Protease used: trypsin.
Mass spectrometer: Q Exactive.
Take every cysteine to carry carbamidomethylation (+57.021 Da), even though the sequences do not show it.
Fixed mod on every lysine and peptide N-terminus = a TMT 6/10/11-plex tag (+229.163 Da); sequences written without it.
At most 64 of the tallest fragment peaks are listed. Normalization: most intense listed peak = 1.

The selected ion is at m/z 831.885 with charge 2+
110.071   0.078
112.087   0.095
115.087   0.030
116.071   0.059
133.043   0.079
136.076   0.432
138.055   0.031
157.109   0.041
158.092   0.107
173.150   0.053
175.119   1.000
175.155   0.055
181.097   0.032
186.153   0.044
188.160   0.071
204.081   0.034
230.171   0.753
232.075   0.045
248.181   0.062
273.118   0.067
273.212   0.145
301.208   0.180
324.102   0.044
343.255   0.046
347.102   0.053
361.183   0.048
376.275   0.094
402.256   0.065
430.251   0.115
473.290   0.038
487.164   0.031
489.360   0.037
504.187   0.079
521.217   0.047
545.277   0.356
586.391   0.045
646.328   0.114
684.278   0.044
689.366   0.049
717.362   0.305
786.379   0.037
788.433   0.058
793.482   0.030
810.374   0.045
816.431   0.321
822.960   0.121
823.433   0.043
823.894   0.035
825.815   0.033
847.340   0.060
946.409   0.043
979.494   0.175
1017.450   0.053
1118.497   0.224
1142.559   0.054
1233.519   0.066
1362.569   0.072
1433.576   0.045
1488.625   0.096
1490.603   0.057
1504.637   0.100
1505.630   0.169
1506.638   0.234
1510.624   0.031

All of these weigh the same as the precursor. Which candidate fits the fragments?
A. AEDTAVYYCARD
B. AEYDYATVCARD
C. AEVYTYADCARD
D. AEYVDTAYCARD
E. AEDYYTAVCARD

AEDTAVYYCARD, labeled A. Matched fragment ions of the b and y series: 17 for A, 7 for B, 7 for C, 9 for D and 9 for E.

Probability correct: 99%
Labelled peaks: 112.087 imm. R-NH3, 133.043 imm. C(cam), 136.076 imm. Y, 204.081 internal CA-CO, 230.171 tag ion, 232.075 internal CA, 273.118 y2-NH3, 273.212 a1, 301.208 b1, 324.102 internal YC, 361.183 y3, 402.256 a2, 430.251 b2, 487.164 internal YYC, 504.187 y4-NH3, 521.217 y4, 545.277 b3, 646.328 b4, 684.278 y5, 689.366 a5, 717.362 b5, 788.433 a6, 816.431 b6, 847.340 y6, 946.409 y7, 979.494 b7, 1017.450 y8, 1118.497 y9, 1142.559 b8, 1233.519 y10, 1362.569 y11